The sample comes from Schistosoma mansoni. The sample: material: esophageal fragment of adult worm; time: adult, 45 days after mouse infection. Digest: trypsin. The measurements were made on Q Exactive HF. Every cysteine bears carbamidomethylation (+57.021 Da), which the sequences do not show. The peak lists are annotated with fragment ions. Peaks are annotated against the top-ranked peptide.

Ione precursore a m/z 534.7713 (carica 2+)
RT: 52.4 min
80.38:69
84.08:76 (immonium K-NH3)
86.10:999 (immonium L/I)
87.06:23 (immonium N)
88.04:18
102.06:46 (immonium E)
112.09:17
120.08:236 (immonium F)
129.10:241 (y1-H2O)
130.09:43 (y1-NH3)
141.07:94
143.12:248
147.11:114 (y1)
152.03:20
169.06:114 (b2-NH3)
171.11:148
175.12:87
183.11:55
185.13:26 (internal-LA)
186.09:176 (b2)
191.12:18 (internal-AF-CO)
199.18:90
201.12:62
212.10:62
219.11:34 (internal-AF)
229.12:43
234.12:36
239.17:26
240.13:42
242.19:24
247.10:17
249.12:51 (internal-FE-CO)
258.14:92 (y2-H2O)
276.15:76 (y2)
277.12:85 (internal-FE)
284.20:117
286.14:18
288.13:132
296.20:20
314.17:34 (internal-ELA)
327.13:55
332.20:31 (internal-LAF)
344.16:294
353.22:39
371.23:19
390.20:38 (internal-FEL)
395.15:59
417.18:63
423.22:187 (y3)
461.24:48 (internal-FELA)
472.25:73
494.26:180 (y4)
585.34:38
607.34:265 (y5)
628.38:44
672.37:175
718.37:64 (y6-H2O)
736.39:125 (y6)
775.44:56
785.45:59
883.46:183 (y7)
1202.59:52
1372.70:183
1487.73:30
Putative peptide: ANFELAFEK
Match probability: 0.99
Formula: C50H73N11O15
Error: -0.7 ppm
Backbone bonds with an ion: 7 of 8
Observed mass: 1067.528 Da
Order taken from the database: A1-N2
Likely co-fragmented peptide: GILLSLKPNN, charge 2, m/z 534.82; its peaks: 171.11 (b2), 247.10 (y2), 284.20 (b3), 344.16 (y3), 472.25 (y4), 585.34 (y5), 672.37 (y6), 785.45 (y7)